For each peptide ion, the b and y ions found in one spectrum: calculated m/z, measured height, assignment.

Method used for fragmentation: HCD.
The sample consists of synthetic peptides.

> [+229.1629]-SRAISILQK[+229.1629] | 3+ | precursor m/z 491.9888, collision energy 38
237.155|24 b2 2+; 272.674|12 b3 2+; 309.213|4 y3 2+; 329.216|4 b4 2+; 372.732|44 b5 2+;
376.276|72 y1; 429.274|28 b6 2+; 473.303|4 b2; 485.816|36 b7 2+; 504.334|100 y2;
544.340|4 b3; 549.845|20 b8 2+; 617.418|60 y3; 657.424|4 b4; 730.502|8 y4;
744.457|12 b5; 817.534|8 y5; 857.541|12 b6; 970.625|8 b7

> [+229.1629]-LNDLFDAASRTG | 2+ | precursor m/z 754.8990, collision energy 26
177.087|3 y2; 333.188|2 y3; 343.254|15 b1; 420.220|2 y4; 457.297|4 b2;
491.257|5 y5; 562.294|100 y6; 572.324|63 b3; 666.859|27 b10 2+; 677.321|4 y7;
685.408|8 b4; 717.383|11 b11 2+; 824.390|6 y8; 832.477|7 b5; 937.474|43 y9;
947.504|62 b6; 1018.541|4 b7; 1052.501|4 y10; 1089.578|4 b8; 1166.544|8 y11

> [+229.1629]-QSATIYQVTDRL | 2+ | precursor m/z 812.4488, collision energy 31
288.203|100 y2; 358.229|63 b1; 403.230|5 y3; 445.261|18 b2; 504.278|8 y4;
516.298|22 b3; 603.346|7 y5; 617.346|28 b4; 730.430|45 b5; 746.901|44 b11 2+;
893.493|21 b6; 894.468|22 y7; 1007.552|7 y8; 1021.552|24 b7; 1108.600|13 y9;
1120.620|13 b8; 1179.637|12 y10; 1221.668|2 b9; 1266.669|35 y11; 1336.695|24 b10

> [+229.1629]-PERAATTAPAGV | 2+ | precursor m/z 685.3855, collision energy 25
175.108|4 y2; 246.145|2 y3; 343.198|100 y4; 414.235|12 y5; 428.248|2 b6 2+;
456.266|5 b2; 478.772|7 b7 2+; 514.290|37 b8 2+; 515.282|2 y6; 562.817|21 b9 2+;
598.335|74 b10 2+; 612.367|2 b3; 616.330|2 y7; 626.846|50 b11 2+; 754.441|3 b5;
855.489|3 b6; 914.505|3 y10; 956.536|6 b7; 1027.573|37 b8; 1195.663|3 b10

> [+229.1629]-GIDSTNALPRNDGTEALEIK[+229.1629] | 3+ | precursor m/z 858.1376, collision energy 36
287.192|18 b1; 376.276|58 y1; 400.276|14 b2; 489.360|42 y2; 515.303|74 b3;
602.335|10 b4; 618.402|22 y3; 627.854|10 b10 2+; 684.875|6 b11 2+; 703.382|10 b5;
731.486|17 y4; 737.907|1 y11 2+; 742.389|100 b12 2+; 770.899|2 b13 2+; 786.433|18 y12 2+;
802.524|23 y5; 817.425|24 b6; 821.423|4 b14 2+; 842.975|6 y13 2+; 878.494|6 y14 2+;
885.945|21 b15 2+; 888.462|44 b7; 921.463|16 b16 2+; 931.566|9 y6; 935.515|7 y15 2+;
978.005|17 b17 2+; 986.039|4 y16 2+; 1001.547|49 b8; 1029.555|59 y17 2+; 1032.614|3 y7;
1042.526|51 b18 2+; 1087.068|13 y18 2+; 1089.635|51 y8; 1098.599|1 b9; 1099.068|13 b19 2+;
1143.611|6 y19 2+; 1204.662|6 y9; 1318.705|9 y10; 1483.770|7 b12; 1770.882|1 b15;
1841.919|1 b16

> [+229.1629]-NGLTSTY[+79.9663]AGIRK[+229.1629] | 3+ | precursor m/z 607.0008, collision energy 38
266.692|27 y2 2+; 323.234|31 y3 2+; 344.213|56 b1; 351.745|28 y4 2+; 376.276|100 y1;
387.263|22 y5 2+; 401.235|38 b2; 508.778|11 y6 2+; 514.319|51 b3; 559.302|6 y7 2+;
602.818|34 y8 2+; 615.366|39 b4; 653.342|42 y9 2+; 702.398|23 b5; 709.884|23 y10 2+;
722.363|32 b11 2+; 738.395|45 y11 2+; 803.446|25 b6; 1046.476|7 b7; 1174.534|15 b9;
1204.629|7 y8; 1287.618|7 b10

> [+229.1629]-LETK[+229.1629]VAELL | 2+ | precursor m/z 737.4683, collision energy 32
245.186|3 y2; 343.254|12 b1; 465.805|11 b4 2+; 472.297|10 b2; 515.339|20 b5 2+;
550.858|29 b6 2+; 573.345|3 b3; 615.379|100 b7 2+; 671.921|83 b8 2+; 901.592|2 y6;
930.602|1 b4; 1002.640|5 y7; 1029.671|1 b5; 1100.708|1 b6; 1131.682|6 y8;
1229.751|1 b7

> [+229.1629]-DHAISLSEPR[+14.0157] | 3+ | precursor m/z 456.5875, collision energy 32
189.135|15 y1; 241.632|86 b2 2+; 277.150|65 b3 2+; 286.187|83 y2; 333.692|10 b4 2+;
345.197|24 b1; 377.208|19 b5 2+; 415.230|5 y3; 482.256|100 b2; 502.262|54 y4;
553.293|91 b3; 615.346|20 y5; 666.377|7 b4; 702.378|80 y6; 753.409|5 b5;
815.462|10 y7; 886.499|3 y8

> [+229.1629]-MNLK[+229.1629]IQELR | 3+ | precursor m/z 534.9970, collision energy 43
175.119|78 y1; 288.203|100 y2; 361.211|16 b1; 417.246|4 y3; 473.301|66 b4 2+;
475.254|26 b2; 508.327|3 y6 2+; 529.843|29 b5 2+; 545.304|7 y4; 564.869|4 y7 2+;
588.338|11 b3; 593.873|30 b6 2+; 621.890|10 y8 2+; 658.388|31 y5; 714.936|8 b8 2+;
1242.773|1 y8

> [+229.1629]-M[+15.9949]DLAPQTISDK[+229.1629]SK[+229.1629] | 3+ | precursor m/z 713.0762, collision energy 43
376.276|45 y1; 410.786|100 y3 2+; 463.308|43 y2; 468.300|8 y4 2+; 492.233|29 b2;
511.816|18 y5 2+; 568.358|15 y6 2+; 605.317|21 b3; 618.882|21 y7 2+; 676.354|40 b4;
682.911|6 y8 2+; 731.438|76 y9 2+; 766.956|20 y10 2+; 820.566|28 y3; 823.498|7 y11 2+;
881.012|6 y12 2+; 935.593|10 y4; 1022.625|33 y5; 1135.709|7 y6; 1236.756|10 y7;
1461.868|6 y9

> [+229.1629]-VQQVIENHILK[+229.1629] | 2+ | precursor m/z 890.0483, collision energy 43
329.239|75 b1; 376.276|69 y1; 457.297|69 b2; 489.360|80 y2; 585.356|100 b3;
589.330|4 b8 2+; 602.444|29 y3; 684.424|68 b4; 739.503|17 y4; 797.508|30 b5;
853.546|8 y5; 926.551|29 b6; 982.588|6 y6; 1040.594|32 b7; 1095.672|6 y7;
1177.653|13 b8; 1194.741|2 y8; 1290.737|3 b9

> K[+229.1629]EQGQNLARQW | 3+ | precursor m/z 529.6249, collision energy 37
205.097|9 y1; 244.158|8 b2 2+; 336.698|9 b4 2+; 487.308|100 b2; 489.257|19 y3;
560.294|70 y4; 615.366|24 b3; 627.859|7 b9 2+; 672.388|23 b4; 673.378|36 y5;
691.889|8 b10 2+; 787.421|64 y6; 800.446|8 b5; 914.489|5 b6; 915.480|9 y7;
972.501|21 y8

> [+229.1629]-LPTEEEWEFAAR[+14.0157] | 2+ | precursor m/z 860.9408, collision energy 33
189.135|16 y1; 260.172|2 y2; 331.209|2 y3; 343.254|100 b1; 440.307|2 b2;
478.277|12 y4; 541.355|2 b3; 607.320|3 y5; 670.397|6 b4; 689.817|8 y11 2+;
793.399|10 y6; 799.440|6 b5; 922.442|7 y7; 928.482|15 b6; 1051.484|6 y8;
1114.562|5 b7; 1180.527|4 y9; 1243.604|9 b8; 1281.575|4 y10; 1378.627|86 y11;
1390.673|3 b9; 1461.710|3 b10; 1532.747|3 b11

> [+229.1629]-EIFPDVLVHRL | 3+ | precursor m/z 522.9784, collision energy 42
213.135|9 y3 2+; 262.669|5 y4 2+; 288.203|12 y2; 319.211|2 y5 2+; 359.213|77 b1;
425.262|43 y3; 426.259|8 y7 2+; 472.297|100 b2; 524.330|72 y4; 619.365|73 b3;
637.414|38 y5; 736.483|14 y6; 831.445|58 b5; 851.510|10 y7; 930.513|6 b6;
948.562|5 y8